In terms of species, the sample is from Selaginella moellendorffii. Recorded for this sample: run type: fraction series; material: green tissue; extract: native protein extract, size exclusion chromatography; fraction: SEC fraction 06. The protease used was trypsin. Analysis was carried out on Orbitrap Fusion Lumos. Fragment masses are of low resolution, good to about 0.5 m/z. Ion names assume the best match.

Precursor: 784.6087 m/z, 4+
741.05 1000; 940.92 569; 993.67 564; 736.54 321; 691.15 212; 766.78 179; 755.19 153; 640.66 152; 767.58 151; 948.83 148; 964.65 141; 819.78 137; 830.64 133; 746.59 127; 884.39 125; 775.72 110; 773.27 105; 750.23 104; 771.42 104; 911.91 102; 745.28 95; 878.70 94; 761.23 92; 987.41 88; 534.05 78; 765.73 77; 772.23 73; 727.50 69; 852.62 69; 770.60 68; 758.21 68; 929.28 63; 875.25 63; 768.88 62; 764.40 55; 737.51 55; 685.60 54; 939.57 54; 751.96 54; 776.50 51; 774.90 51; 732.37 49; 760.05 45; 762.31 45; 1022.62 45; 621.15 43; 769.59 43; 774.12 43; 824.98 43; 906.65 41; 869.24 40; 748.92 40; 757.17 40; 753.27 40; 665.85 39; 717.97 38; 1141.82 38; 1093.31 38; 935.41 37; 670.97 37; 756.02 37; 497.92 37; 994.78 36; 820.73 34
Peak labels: 640.66 y11(2+) | 691.15 y12(2+) | 819.78 y14(2+) | 884.39 y15(2+) | 948.83 y16(2+) | 940.92 y24(3+) | 761.23 b8 | 750.23 b14(2+) | 878.70 b16(2+) | 741.05 b14-H2O(2+) or y19-H2O(3+) | 755.19 y6 or y13(2+) | 762.31 b8+i
Putative IDs: {"ASSASEDIHENVEEEQTNVDVPHQVSER": "near certain"}
Chemical formula: C127H199N39O54 | Calculated monoisotopic mass: 3134.4025 Da | Precursor mass error: +1.0 ppm | Protein: Uncharacterized protein (SELMODRAFT_446268, D8SPZ7) | Neutral mass: 3134.406 Da | Order taken from the database: A1-A4, S5-I8, H9-V12, E15-Q16, N18-R28